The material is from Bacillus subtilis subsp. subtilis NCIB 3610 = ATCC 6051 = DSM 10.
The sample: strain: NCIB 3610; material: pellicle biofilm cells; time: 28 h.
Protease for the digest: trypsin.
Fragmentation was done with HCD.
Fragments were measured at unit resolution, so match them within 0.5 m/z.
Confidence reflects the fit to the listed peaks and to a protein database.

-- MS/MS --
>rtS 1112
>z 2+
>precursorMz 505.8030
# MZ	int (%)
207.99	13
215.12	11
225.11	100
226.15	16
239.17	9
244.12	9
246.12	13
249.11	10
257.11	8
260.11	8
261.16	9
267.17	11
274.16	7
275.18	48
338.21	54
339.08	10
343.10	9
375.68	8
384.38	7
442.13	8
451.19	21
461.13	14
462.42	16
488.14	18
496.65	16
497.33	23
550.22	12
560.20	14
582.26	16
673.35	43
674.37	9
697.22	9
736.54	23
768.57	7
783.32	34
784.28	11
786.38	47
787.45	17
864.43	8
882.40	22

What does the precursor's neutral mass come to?
It comes to 1009.591 Da, via (m/z − 1.00728) × 2.

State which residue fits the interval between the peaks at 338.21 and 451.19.
Gap 112.98: leucine or isoleucine (L/I), residue mass 113.08.

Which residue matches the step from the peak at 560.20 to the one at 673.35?
The step is 113.15; leucine or isoleucine (L/I) has residue mass 113.08 and matches it.

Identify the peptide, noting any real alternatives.
SHILVADKK (confidence 99%)

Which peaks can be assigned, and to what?
275.18 [y2], 461.13 [y4], 560.20 [y5], 673.35 [y6], 786.38 [y7], 462.42 [y8^2], 225.11 [b2], 338.21 [b3], 451.19 [b4], 550.22 [b5], 864.43 [b8], 257.11 [y2-H2O], 768.57 [y7-H2O], 496.65 [prec-H2O^2], 674.37 [y6+i], 787.45 [y7+i]